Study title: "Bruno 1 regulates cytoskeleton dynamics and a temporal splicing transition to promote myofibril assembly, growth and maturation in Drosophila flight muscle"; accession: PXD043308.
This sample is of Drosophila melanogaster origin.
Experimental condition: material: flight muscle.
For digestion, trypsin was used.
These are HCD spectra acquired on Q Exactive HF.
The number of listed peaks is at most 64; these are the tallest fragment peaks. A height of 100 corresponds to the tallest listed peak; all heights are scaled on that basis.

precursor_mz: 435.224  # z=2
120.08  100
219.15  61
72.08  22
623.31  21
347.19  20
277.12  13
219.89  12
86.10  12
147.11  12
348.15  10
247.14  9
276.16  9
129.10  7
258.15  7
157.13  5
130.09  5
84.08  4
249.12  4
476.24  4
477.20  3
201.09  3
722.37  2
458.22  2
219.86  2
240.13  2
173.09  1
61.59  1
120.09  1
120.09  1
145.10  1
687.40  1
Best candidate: FVFEAEK
How sure: very strong
Matched intensity: 89%; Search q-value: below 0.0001; From protein: Larval serum protein 1 beta chain (Lsp1beta, P11996); Organism: Drosophila melanogaster; Order taken from the database: none
Ions assigned: immonium V = 72.08, immonium K-NH3 = 84.08, immonium F = 120.08, y1-H2O+ = 129.10, y1-NH3+ = 130.09, y1+ = 147.11, int(EA-CO) = 173.09, int(EA) = 201.09, a2+ = 219.15, b2+ = 247.14, int(FE-CO) = 249.12, y2-H2O+ = 258.15, y2+ = 276.16, int(FE) = 277.12, y3+ = 347.19, int(FEA) = 348.15, y4-H2O+ = 458.22, y4+ = 476.24, int(FEAE) = 477.20, y5+ = 623.31, y6+ = 722.37